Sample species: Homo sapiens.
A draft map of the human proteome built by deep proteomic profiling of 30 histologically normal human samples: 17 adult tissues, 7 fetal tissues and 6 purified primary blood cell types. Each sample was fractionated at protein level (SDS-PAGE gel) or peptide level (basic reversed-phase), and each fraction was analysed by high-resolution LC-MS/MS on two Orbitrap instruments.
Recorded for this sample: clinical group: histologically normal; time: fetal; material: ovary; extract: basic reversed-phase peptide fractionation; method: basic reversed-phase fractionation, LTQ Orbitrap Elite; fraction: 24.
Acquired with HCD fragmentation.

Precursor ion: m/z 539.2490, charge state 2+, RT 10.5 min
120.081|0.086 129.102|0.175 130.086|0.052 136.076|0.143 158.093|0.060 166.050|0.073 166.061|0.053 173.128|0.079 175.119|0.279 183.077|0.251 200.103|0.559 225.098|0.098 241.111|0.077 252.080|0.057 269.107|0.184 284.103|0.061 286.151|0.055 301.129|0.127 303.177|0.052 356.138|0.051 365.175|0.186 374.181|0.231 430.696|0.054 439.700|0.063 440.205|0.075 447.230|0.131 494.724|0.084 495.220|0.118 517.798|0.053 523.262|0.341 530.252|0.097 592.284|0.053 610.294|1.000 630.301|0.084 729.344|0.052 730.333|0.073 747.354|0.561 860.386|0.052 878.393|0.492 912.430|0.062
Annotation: y1 175.119 | y2 303.177 | y4 523.262 | y5 610.294 | y6 747.354 | y6²⁺ 374.181 | y7 878.393 | y7²⁺ 439.700 | b2 200.103 | y1-NH3 158.093 | y2-NH3 286.151 | y5-H2O 592.284 | y6-H2O 729.344 | y6-NH3 730.333 | y6-H2O²⁺ 365.175 | y7-H2O 860.386 | y7-H2O²⁺ 430.696 | y8-H2O²⁺ 494.724 | y8-NH3²⁺ 495.220 | b2-NH3 183.077 | internal-HS 225.098 | internal-MH-CO 241.111 | internal-MH 269.107 | internal-MHS 356.138 | imm(Y) 136.076
Candidates:
- AQMHSGYQR (confidence 0.99)
PTMs: none; Calculated mass: 1076.4822 Da; Mass error: +1.2 ppm; Intensity explained: 80%; Backbone bonds with an ion: 6 of 8; Protein match: RNA-binding protein 14 (RBM14, Q96PK6); Residues: 659-667; Taxon: Homo sapiens